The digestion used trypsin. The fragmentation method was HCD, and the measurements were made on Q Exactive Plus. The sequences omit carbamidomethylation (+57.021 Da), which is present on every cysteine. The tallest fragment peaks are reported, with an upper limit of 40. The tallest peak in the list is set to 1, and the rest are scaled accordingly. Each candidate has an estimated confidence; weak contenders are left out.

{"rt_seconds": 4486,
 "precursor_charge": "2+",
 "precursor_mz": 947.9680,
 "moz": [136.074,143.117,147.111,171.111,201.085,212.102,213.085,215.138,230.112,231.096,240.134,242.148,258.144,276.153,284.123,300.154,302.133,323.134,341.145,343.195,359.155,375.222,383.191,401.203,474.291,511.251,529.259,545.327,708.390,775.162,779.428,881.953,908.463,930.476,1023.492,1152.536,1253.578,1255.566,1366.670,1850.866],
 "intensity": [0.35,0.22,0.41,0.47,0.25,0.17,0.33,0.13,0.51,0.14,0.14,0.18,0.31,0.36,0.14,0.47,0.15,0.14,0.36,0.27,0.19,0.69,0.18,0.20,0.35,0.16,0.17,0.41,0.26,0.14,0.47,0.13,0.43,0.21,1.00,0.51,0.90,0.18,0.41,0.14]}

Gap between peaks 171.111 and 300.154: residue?
Gap of 129.043 observed, consistent with residue mass 129.043 for glutamate (E).

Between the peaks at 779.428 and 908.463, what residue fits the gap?
Subtraction gives 129.035, which matches the residue mass of glutamate (E) (129.043).

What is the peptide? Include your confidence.
VAETQLTEDEAYAVVEK, probability 0.99

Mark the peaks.
y1 +K (147.11) | y2 +E (276.15) | y3 +V (375.22) | y4 +V (474.29) | y5 +A (545.33) | y6 +Y (708.39) | y7 +A (779.43) | y8 +E (908.46) | y9 +D (1023.49) | y10 +E (1152.54) | y11 +T (1253.58) | y12 +L (1366.67) | b2 +VA (171.11) | b3 +E (300.15) | b4 +T (401.20) | b5 +Q (529.26) | y2-H2O (258.14) | b4-H2O (383.19) | b5-H2O (511.25) | a2 (143.12) | int(AE) (201.09) | int(TQ-H2O) (212.10) | int(ET-H2O) (213.09) | int(LT) (215.14) | int(TQ) (230.11) | int(ET) (231.10) | int(QL) (242.15) | int(AET-H2O) (284.12) | int(AET) (302.13) | int(ETQ-H2O) (341.15) | int(TQL) (343.20) | int(ETQ) (359.16) | imm Y (136.07)

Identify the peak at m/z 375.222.
The identity of the m/z 375.222 peak is y3: the last 3 residues (VEK), charge 1+.

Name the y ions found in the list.
y1, y2, y3, y4, y5, y6, y7, y8, y9, y10, y11 and y12.